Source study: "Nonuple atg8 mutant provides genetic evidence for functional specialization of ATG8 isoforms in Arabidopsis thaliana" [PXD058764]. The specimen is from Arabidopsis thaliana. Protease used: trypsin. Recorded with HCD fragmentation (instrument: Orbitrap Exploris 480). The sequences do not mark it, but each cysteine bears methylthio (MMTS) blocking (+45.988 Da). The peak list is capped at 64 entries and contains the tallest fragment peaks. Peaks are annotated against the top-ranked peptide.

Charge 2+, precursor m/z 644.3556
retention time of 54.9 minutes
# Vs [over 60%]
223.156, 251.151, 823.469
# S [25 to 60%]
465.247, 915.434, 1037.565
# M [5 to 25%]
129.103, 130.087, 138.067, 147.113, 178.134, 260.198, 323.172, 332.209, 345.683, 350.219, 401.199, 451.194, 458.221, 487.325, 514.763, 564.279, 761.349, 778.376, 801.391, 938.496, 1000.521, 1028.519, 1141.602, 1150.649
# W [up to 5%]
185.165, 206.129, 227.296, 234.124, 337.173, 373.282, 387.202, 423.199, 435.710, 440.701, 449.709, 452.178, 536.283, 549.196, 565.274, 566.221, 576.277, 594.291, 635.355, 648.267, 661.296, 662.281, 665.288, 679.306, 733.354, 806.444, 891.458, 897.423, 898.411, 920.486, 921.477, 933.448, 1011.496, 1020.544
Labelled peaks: y1 (147.113), y2 (260.198), y3 (373.282), y4 (487.325), y7 (823.469), y8 (938.496), y9 (1037.565), y10 (1150.649), b2 (251.151), b3 (350.219), b4 (465.247), b5 (576.277), b6++ (337.173), b7 (801.391), b7++ (401.199), b8 (915.434), b8++ (458.221), b9 (1028.519), b9++ (514.763), b10 (1141.602), y1-H2O (129.103), y1-NH3 (130.087), y7-NH3 (806.444), y8-H2O (920.486), y8-NH3 (921.477), y9-NH3 (1020.544), b3-H2O (332.209), b8-H2O (897.423), b8-NH3 (898.411), b8-NH3++ (449.709), b9-NH3 (1011.496), a2 (223.156), a9 (1000.521), precursor-H2O++ (635.355), internal E[Dehydrated]PQN (451.194), internal DE[Dehydrated]PQ (452.178)
Sequence: HLVDE[Dehydrated]PQNLIK - 65%
Precursor neutral mass: 1286.697 Da